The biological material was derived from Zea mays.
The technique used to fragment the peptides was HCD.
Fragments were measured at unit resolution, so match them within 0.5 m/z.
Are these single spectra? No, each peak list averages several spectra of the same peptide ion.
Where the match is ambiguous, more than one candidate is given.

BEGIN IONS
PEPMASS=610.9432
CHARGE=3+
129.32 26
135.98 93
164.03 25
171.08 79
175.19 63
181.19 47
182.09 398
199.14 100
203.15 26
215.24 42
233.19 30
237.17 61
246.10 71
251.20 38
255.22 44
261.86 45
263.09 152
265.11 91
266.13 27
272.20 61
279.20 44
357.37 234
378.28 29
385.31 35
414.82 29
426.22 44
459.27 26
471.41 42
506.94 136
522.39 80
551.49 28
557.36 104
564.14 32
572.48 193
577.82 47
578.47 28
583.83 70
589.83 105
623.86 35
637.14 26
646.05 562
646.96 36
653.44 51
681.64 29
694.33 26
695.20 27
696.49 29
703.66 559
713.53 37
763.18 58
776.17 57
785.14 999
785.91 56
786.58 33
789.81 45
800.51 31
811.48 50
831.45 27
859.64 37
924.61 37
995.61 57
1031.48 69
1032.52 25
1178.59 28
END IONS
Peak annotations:
175.19: y1
272.20: y2
557.36: y5
713.53: y6
357.37: y6²⁺
414.82: y7²⁺
471.41: y8²⁺
506.94: y9²⁺
572.48: y10²⁺
646.05: y11²⁺
703.66: y12²⁺
785.14: y13²⁺
263.09: b2
426.22: b3
255.22: y2-NH3
135.98: Y immonium
Candidate sequences:
- DM[Oxidation]YDFMALDRPSTPR	99%
PTMs: oxidation on M2; Elemental formula: C78H119N21O26S2; Share of listed intensity explained: 57%; Bond coverage: 11 of 14; Stretches of unproven order: D1-M2, P11-T13